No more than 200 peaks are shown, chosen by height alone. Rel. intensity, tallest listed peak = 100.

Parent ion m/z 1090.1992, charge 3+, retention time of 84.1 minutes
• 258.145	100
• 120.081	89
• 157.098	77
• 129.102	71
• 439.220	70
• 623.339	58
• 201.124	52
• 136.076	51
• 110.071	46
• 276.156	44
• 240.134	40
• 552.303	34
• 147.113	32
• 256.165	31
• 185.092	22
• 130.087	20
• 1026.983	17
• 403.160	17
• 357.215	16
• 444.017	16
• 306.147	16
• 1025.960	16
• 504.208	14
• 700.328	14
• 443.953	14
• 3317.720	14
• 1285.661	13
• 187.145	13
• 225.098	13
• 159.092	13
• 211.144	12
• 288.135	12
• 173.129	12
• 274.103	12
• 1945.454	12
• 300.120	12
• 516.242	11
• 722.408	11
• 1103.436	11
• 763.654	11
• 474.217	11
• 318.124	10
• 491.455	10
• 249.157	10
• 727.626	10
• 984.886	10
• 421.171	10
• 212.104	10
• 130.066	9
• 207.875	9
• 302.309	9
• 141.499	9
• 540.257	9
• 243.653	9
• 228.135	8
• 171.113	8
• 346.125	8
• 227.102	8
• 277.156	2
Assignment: VGVTTDGFTIINPEHSEWTEDFAVALYEK
ID confidence: 90%
Other possibilities: n/a
Mods: none
Molecular formula: C149H218N34O49
Bond coverage: 9 of 28
Order taken from the database: V1-G2, T5-A23
Peak labels: 110.071 = immonium H, 120.081 = immonium F, 129.102 = a2, 130.066 = y2-17^2, 130.087 = y1-17, 136.076 = immonium Y, 147.113 = y1, 157.098 = b2, 159.092 = immonium W, 171.113 = int. AV, 173.129 = int. VT-28, 201.124 = int. VT, 212.104 = int. NP, 225.098 = int. HS, 227.102 = int. PE, 228.135 = int. IN, 256.165 = b3, 258.145 = y2-18, 274.103 = int. TDG, 276.156 = y2, 277.156 = int. LY, 288.135 = int. WT, 306.147 = int. GFT, 346.125 = int. TED, 357.215 = b4, 403.160 = int. SEW, 421.171 = int. TDGF, 439.220 = y3, 504.208 = int. SEWT, 552.303 = y4, 623.339 = y5, 722.408 = y6

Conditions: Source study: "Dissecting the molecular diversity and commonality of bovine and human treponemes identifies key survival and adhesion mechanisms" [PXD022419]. Sample details: material: cell pellet. Proteolysis: trypsin. What were the spectra measured on? Q Exactive.